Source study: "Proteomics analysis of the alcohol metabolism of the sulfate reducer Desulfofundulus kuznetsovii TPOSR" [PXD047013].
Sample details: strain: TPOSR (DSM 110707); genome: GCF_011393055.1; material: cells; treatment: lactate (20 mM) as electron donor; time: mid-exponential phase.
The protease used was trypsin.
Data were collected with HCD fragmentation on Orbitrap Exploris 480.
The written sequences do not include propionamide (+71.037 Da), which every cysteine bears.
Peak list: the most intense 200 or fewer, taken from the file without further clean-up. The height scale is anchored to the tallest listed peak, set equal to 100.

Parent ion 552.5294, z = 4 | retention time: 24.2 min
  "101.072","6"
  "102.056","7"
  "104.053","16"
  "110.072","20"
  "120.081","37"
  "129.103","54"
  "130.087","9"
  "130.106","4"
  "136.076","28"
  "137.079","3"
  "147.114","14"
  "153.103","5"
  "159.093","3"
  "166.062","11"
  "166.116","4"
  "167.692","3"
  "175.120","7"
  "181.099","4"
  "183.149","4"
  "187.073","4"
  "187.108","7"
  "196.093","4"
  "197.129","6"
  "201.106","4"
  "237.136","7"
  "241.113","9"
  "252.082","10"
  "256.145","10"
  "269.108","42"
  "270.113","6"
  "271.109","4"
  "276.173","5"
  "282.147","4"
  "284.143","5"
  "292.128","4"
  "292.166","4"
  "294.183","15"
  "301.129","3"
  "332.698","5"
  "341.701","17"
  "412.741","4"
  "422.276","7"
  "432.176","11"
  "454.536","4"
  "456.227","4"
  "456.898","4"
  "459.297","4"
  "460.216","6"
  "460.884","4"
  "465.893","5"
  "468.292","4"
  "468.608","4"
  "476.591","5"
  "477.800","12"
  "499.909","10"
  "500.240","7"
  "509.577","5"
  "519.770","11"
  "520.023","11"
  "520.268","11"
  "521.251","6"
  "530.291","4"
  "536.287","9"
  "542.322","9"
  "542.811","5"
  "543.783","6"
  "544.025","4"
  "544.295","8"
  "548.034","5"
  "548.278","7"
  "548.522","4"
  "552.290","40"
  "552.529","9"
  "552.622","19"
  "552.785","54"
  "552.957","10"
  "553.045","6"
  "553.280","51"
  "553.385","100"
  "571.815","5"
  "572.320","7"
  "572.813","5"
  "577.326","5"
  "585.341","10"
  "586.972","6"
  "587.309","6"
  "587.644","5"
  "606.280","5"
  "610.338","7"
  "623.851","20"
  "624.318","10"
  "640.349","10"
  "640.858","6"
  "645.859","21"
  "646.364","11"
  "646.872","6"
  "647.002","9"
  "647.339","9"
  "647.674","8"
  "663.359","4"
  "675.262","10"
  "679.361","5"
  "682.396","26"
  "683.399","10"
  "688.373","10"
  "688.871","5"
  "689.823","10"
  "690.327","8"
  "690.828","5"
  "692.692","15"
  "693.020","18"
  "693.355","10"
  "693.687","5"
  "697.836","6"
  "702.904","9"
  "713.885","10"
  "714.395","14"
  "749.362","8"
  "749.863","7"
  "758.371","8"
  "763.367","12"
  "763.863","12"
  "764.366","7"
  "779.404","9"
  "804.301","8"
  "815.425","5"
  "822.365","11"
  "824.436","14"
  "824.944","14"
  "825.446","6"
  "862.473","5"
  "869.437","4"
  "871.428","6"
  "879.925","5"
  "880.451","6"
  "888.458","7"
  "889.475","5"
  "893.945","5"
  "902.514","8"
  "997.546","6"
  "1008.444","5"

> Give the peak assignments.
y1 +K at 147.114, y2 +F at 294.183, y3 +K at 422.276, y4 +Y at 585.341, y5 +P at 682.396, y5++ at 341.701, y8 +PAF at 997.546, y9++ +R at 577.326, y10++ +H at 645.859, y11+++ +L at 468.608, y13++ +DE at 824.436, y14++ +Q at 888.458, y15+++ +Y at 647.002, y16+++ +H at 692.692, y16++++ at 519.770, b2 +MH at 269.108, b3 +Y at 432.176, b5 +QD at 675.262, b6 +E at 804.301, b11++ at 689.823, b11+++ at 460.216, b12++ +F at 763.367, y1-H2O at 129.103, y1-NH3 at 130.087, y2-H2O at 276.173, y13-H2O++ at 815.425, a2 at 241.113, precursor-H2O++++ at 548.034, precursor-NH3++++ at 548.278, precursor++++ at 552.529, int(YQ) at 292.128, int(YK) at 292.166, int(HY) at 301.129, int(FPYK) at 536.287, imm Q at 101.072, imm E at 102.056, imm M at 104.053, imm H at 110.072, imm F at 120.081, imm Y at 136.076, y1-H2O isotope at 130.106, imm Y isotope at 137.079, b2 isotope at 270.113, y16++++ isotope at 520.023, y10++ isotope at 646.364, y15+++ isotope at 647.339, y15+++ 2nd isotope at 647.674, y5 isotope at 683.399, b11++ isotope at 690.327, b11++ 2nd isotope at 690.828, y16+++ isotope at 693.020, y16+++ 2nd isotope at 693.355, y16+++ 3rd isotope at 693.687, b12++ isotope at 763.863, b12++ 2nd isotope at 764.366, y13++ isotope at 824.944, y13++ 2nd isotope at 825.446

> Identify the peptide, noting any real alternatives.
MHYQDELHRPAFPYKFK [99%]